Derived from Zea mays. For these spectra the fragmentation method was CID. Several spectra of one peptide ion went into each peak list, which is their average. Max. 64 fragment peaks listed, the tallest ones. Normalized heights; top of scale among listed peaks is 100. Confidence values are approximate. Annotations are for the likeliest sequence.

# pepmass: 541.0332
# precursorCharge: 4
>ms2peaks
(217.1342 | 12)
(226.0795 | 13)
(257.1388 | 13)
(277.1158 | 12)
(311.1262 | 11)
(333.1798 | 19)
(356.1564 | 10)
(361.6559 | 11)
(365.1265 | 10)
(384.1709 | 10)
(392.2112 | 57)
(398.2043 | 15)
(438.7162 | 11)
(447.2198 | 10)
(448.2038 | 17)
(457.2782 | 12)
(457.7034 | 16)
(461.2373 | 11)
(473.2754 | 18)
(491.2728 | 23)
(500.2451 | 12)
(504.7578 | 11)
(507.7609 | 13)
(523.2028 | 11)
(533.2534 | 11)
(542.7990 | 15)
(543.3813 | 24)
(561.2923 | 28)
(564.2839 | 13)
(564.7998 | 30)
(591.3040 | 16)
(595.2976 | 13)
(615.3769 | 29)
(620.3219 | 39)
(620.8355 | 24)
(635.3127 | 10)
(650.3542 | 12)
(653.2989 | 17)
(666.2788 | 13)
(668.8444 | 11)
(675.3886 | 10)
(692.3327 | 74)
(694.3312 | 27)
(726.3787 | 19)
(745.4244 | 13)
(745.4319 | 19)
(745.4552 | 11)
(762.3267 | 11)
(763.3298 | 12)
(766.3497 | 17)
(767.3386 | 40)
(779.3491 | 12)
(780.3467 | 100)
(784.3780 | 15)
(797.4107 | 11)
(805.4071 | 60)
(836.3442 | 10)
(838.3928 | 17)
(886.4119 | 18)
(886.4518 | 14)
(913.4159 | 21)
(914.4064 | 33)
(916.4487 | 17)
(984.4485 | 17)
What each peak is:
- 392.2112: y4
- 491.2728: y5
- 620.3219: y6
- 780.3467: y7
- 447.2198: y8 2+
- 838.3928: y15 2+
- 504.7578: b9 2+
- 461.2373: b12 3+
- 473.2754: y5-H2O
- 762.3267: y7-H2O
- 763.3298: y7-NH3
- 438.7162: y8-NH3 2+
- 668.8444: y12-H2O 2+
- 653.2989: int PFPSHS
ID: LKPFPSHSNFILC[Carbamidomethyl]EVTSGK (confidence 0.90)
Modifications: carbamidomethylation on C13 | Formula: C98H153N25O28S | Theoretical neutral mass: 2160.1038 Da | Bonds covered: 7 of 18 | Residues whose order the peaks leave open: L1-F4, P5-N9, F10-I11, T16-K19